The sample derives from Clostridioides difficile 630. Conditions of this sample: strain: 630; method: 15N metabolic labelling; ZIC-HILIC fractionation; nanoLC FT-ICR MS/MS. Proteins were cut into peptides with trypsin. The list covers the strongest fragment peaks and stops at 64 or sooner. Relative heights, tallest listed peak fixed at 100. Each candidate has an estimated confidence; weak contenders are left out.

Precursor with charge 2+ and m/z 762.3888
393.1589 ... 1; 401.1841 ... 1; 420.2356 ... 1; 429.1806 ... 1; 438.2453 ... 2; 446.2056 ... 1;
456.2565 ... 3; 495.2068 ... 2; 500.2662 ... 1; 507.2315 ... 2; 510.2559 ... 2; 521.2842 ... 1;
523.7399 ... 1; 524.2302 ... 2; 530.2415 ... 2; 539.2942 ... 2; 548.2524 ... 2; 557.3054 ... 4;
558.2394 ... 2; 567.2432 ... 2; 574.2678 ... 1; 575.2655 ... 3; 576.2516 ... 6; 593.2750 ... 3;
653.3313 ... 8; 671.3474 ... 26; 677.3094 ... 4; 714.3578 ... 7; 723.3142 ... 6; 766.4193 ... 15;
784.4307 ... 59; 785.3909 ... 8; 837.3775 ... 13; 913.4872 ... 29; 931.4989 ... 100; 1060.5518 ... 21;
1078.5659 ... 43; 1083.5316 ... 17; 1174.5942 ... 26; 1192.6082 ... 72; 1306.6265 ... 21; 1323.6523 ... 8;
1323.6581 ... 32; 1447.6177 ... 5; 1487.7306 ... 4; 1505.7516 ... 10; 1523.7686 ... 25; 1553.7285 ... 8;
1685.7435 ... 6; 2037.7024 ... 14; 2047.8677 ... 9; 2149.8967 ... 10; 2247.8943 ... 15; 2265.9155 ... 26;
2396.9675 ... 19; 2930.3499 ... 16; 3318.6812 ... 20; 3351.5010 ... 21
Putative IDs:
1) SLMNFFLNTHTAK [0.99]
Modified residues: none; Elemental formula: C69H106N18O19S; Theoretical neutral mass: 1522.7602 Da; Precursor mass error: +1.8 ppm; Explained intensity: 63%; Backbone bonds with an ion: 9 of 12; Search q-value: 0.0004; Protein: Serine--tRNA ligase (serS1, Q18C97); Protein positions: 176-188; Organism: Clostridioides difficile; Residues whose order the peaks leave open: S1-L2, H10-T11, A12-K13
What each peak is:
| m/z | ion |
|---|---|
| 393.1589 | MNF internal |
| 429.1806 | b4-NH3 |
| 438.2453 | y4-H2O |
| 446.2056 | b4 |
| 456.2565 | y4 |
| 539.2942 | y5-H2O |
| 557.3054 | y5 |
| 575.2655 | b5-H2O |
| 576.2516 | b5-NH3 |
| 593.2750 | b5 |
| 653.3313 | y6-H2O |
| 671.3474 | y6 |
| 723.3142 | b6-NH3 |
| 766.4193 | y7-H2O |
| 784.4307 | y7 |
| 913.4872 | y8-H2O |
| 931.4989 | y8 |
| 1060.5518 | y9-H2O |
| 1078.5659 | y9 |
| 1174.5942 | y10-H2O |
| 1192.6082 | y10 |
| 1306.6265 | b11 |
| 1323.6523 | y11 |
| 1523.7686 | prec |